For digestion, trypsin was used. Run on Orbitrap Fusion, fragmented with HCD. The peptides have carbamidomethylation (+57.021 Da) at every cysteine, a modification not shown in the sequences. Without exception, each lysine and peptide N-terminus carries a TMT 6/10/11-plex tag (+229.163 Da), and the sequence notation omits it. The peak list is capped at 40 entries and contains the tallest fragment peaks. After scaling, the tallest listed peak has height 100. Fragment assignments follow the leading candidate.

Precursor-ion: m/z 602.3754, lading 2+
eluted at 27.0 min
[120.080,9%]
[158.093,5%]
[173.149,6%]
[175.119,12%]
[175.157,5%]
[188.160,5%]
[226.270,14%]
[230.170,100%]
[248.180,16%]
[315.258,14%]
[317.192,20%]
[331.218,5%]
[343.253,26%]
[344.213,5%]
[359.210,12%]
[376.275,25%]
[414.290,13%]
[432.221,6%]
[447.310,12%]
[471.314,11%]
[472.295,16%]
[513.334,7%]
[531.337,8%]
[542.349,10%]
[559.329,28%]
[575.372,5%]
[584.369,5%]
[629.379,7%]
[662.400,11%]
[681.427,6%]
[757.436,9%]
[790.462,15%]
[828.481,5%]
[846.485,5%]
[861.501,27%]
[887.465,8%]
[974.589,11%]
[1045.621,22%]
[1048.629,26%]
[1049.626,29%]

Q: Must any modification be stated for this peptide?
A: No, nothing to report.

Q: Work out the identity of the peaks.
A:
y1 +K: 376.275
y2 +A: 447.310
y3 +Q: 575.372
y4 +S: 662.400
y6 +GA: 790.462
y7 +A: 861.501
b1 +L: 343.253
b2 +A: 414.290
b3 +G: 471.314
b4 +A: 542.349
b5 +S: 629.379
b6 +Q: 757.436
b7 +A: 828.481
a1: 315.258
whole tag: 230.170

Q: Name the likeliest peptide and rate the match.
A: LAGASQAK 0.99

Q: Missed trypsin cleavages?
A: No, none.